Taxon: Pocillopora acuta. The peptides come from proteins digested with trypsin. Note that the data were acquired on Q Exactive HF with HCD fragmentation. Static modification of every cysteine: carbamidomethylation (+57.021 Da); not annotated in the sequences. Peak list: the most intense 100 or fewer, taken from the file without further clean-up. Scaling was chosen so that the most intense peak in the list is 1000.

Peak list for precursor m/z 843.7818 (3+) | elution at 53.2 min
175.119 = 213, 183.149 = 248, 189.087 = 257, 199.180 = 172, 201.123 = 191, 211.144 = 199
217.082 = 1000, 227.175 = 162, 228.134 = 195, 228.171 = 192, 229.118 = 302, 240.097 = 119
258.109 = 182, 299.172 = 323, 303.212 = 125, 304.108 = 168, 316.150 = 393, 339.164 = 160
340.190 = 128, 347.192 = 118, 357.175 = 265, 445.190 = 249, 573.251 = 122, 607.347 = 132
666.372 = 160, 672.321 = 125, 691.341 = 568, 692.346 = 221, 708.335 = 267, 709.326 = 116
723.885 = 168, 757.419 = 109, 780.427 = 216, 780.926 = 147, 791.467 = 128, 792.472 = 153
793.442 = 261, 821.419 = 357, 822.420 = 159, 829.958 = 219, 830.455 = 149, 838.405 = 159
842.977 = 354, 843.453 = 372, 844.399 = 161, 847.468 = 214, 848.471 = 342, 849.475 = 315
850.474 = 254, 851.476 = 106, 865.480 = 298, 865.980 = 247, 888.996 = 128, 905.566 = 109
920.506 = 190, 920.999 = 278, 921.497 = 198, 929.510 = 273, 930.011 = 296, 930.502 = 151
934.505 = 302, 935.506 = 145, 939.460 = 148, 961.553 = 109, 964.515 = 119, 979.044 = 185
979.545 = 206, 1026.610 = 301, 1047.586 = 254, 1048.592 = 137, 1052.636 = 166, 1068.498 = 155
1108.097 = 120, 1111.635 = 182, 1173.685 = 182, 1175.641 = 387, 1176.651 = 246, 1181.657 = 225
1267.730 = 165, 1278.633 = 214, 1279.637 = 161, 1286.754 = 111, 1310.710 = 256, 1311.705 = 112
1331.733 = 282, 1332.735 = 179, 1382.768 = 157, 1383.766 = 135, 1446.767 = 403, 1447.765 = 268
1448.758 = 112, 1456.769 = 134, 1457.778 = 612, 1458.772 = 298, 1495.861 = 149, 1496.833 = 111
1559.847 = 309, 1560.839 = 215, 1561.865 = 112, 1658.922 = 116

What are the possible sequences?
SEVEQVQAVIDGVQLLIEM[Oxidation]EKR 99%

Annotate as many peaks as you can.
b2 (217.082), y12 (1446.767), b3 (316.150), y9 (1175.641), y6 (821.419), internal VQA (299.172), y13 (1559.847), internal EV (229.118), y7 (934.505), y15(2+) (865.480), y16(2+)+i (930.011), y11 (1331.733), y16-NH3(2+) (920.999), y16(2+) (929.510), y12+i (1447.765), y5 (708.335), internal VEQ (357.175), a2 (189.087), y8 (1047.586), b4 (445.190), y15(2+)+i (865.980), y9+i (1176.651), y14(2+) (829.958), y13(2+) (780.427), y13+i (1560.839), y1 (175.119), y17(2+)+i (979.545), y16-NH3(2+)+i (921.497), internal QV (228.134), internal EV-CO (201.123), y16-H2O(2+) (920.506), y17(2+) (979.044), internal EQ (258.109), y11+i (1332.735), internal LL-CO (199.180), y12(2+) (723.885), y11-CH4SO (1267.730), internal LL (227.175), y11(2+) (666.372), internal VEQ-H2O (339.164), y6+i (822.420), y12-CH4SO (1382.768), y14(2+)+i (830.455), y13(2+)+i (780.926), y7+i (935.506), y8+i (1048.592), y12-CH4SO+i (1383.766), b6 (672.321), y2 (303.212), b5 (573.251), internal EQ-H2O (240.097), y14 (1658.922), y12+2i (1448.758), y6-CH4SO (757.419)

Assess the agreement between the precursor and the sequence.
Calc. m/z 843.7791, error +3.1 ppm.

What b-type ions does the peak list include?
b2, b3, b4, b5 and b6.